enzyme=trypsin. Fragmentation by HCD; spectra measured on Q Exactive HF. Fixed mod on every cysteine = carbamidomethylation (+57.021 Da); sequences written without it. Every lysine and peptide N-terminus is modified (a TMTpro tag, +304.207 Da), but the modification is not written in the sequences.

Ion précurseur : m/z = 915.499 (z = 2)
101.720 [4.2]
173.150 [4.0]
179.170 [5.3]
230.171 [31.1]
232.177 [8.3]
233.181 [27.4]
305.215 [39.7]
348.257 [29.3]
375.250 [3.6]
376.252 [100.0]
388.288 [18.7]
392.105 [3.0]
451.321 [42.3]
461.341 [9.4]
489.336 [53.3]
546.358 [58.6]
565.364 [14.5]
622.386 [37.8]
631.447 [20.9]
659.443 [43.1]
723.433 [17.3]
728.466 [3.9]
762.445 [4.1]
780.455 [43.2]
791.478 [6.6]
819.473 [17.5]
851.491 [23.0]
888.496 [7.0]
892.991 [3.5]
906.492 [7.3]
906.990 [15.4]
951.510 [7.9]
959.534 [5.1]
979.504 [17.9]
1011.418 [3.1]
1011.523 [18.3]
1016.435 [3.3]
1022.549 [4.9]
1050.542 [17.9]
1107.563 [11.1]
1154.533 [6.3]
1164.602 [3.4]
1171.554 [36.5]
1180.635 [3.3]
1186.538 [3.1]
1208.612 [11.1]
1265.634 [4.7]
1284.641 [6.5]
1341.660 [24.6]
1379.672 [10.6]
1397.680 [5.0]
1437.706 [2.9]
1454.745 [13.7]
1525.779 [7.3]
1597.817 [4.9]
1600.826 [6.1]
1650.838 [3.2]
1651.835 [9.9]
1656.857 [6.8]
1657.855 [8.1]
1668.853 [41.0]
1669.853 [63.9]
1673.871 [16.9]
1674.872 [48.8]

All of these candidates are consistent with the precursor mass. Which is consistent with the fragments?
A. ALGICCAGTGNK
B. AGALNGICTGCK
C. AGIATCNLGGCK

ALGICCAGTGNK, candidate A. Per candidate, the matched b and y ions number 22 for A, 4 for B and 6 for C.

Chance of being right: 0.99
What each peak is:
  305.215 cleaved tag
  348.257 a1
  376.252 b1
  392.105 internal CCA
  451.321 y1
  461.341 a2
  489.336 b2
  546.358 b3
  565.364 y2
  622.386 y3
  631.447 a4
  659.443 b4
  723.433 y4
  762.445 y5-H2O
  780.455 y5
  791.478 a5
  819.473 b5
  851.491 y6
  906.492 p-H2O^2
  906.990 p-NH3^2
  951.510 a6
  979.504 b6
  1011.523 y7
  1022.549 a7
  1050.542 b7
  1107.563 b8
  1154.533 y8-NH3
  1171.554 y8
  1208.612 b9
  1265.634 b10
  1284.641 y9
  1341.660 y10
  1379.672 b11
  1437.706 y11-NH3
  1454.745 y11